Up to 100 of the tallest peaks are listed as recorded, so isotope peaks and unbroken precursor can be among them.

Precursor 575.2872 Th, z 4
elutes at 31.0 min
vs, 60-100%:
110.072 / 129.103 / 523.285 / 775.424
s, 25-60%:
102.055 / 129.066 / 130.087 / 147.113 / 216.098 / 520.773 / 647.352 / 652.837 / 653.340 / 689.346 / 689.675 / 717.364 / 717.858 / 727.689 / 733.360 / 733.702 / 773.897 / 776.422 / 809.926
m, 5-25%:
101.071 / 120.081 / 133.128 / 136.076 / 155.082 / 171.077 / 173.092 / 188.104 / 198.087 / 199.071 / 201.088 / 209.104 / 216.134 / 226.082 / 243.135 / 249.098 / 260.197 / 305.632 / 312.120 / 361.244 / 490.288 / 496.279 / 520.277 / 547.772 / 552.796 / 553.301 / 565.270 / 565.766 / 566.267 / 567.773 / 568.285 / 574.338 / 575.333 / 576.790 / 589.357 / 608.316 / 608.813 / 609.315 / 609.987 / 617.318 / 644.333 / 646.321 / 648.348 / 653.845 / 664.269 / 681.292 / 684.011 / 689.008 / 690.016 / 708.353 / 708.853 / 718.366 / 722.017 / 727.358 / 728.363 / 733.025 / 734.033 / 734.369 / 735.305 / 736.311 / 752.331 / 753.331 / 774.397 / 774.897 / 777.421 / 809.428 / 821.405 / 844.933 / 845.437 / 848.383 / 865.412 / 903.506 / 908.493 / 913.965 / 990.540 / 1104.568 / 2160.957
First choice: TNQEHAALEAENSKGEVETLK (near certain, 99%)
Elemental formula: C95H156N28O38; Precursor mass error: +2.7 ppm; Protein: Centromere protein F (CENPF, P49454); Position in protein: 2350-2370; Organism: Homo sapiens; Measured neutral mass: 2297.120 Da
Peak annotations:
m/z 147.113: y1
m/z 260.197: y2
m/z 361.244: y3
m/z 490.288: y4
m/z 589.357: y5
m/z 775.424: y7
m/z 903.506: y8
m/z 990.540: y9
m/z 1104.568: y10
m/z 552.796: y10^2+
m/z 617.318: y11^2+
m/z 652.837: y12^2+
m/z 717.364: y13^2+
m/z 773.897: y14^2+
m/z 809.428: y15^2+
m/z 844.933: y16^2+
m/z 733.025: y20^3+
m/z 216.098: b2
m/z 305.632: b5^2+
m/z 681.292: b6
m/z 752.331: b7
m/z 865.412: b8
m/z 129.103: y1-H2O
m/z 130.087: y1-NH3
m/z 608.316: y11-H2O^2+
m/z 644.333: y12-NH3^2+
m/z 708.353: y13-H2O^2+
m/z 708.853: y13-NH3^2+
m/z 198.087: b2-H2O
m/z 199.071: b2-NH3
m/z 664.269: b6-NH3
m/z 735.305: b7-NH3
m/z 848.383: b8-NH3
m/z 188.104: a2
m/z 173.092: int. EA-CO
m/z 201.088: int. EA
m/z 209.104: int. HA
m/z 216.134: int. SK
m/z 243.135: int. LE
m/z 101.071: imm Q
m/z 102.055: imm E
m/z 110.072: imm H
m/z 553.301: y10^2+ M+1
m/z 608.813: y11-H2O^2+ M+1
m/z 609.315: y11-H2O^2+ M+2
m/z 653.340: y12^2+ M+1
m/z 653.845: y12^2+ M+2
m/z 733.360: y20^3+ M+1
m/z 736.311: b7-NH3 M+1
m/z 753.331: b7 M+1
m/z 774.397: y14^2+ M+1
m/z 774.897: y14^2+ M+2
m/z 776.422: y7 M+1
m/z 777.421: y7 M+2
m/z 809.926: y15^2+ M+1
m/z 845.437: y16^2+ M+1

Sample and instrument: Sample species: Homo sapiens. Protease: trypsin. Peptides were fragmented with HCD.